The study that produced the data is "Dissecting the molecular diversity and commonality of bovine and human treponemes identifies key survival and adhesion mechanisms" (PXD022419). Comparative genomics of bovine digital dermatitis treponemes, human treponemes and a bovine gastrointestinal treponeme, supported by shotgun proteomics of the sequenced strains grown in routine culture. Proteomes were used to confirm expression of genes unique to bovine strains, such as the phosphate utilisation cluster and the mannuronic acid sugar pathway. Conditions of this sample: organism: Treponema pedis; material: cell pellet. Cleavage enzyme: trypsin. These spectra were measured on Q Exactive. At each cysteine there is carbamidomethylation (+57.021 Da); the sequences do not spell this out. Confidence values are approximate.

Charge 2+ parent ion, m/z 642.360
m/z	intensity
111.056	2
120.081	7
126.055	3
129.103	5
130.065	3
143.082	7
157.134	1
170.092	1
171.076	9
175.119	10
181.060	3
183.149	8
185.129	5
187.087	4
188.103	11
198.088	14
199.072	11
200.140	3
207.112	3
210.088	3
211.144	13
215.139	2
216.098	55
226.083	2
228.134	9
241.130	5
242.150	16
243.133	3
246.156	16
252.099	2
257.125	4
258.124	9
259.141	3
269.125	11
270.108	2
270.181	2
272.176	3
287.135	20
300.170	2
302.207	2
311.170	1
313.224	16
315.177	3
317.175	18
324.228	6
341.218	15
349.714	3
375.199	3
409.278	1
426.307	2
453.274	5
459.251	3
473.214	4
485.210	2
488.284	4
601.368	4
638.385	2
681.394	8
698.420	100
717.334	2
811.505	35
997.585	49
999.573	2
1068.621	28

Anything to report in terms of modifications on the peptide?
No reportable modification.

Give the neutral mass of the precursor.
1282.705 Da, calculated as (m/z − 1.00728) × 2.

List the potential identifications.
1. NTAWLPLIEAR (prob. 0.99)

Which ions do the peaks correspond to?
175.119 y1, 246.156 y2, 375.199 y3, 488.284 y4, 601.368 y5, 698.420 y6, 349.714 y6²⁺, 811.505 y7, 997.585 y8, 1068.621 y9, 216.098 b2, 287.135 b3, 473.214 b4, 681.394 y6-NH3, 198.088 b2-H2O, 199.072 b2-NH3, 269.125 b3-H2O, 270.108 b3-NH3, 188.103 a2, 259.141 a3, 183.149 internal LP-CO, 211.144 internal LP, 215.139 internal IE-CO, 243.133 internal IE, 258.124 internal AW, 272.176 internal WL-CO, 300.170 internal WL, 324.228 internal LPL, 453.274 internal PLIE

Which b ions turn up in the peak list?
b2, b3 and b4.

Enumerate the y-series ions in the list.
y1, y2, y3, y4, y5, y6, y7, y8 and y9.

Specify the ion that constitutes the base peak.
The ion observed at m/z 698.420 is y6. It represents the last 6 residues (PLIEAR), charge 1+.

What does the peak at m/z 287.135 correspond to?
m/z 287.135 is due to b3, that is, the first 3 residues (NTA), charge 1+.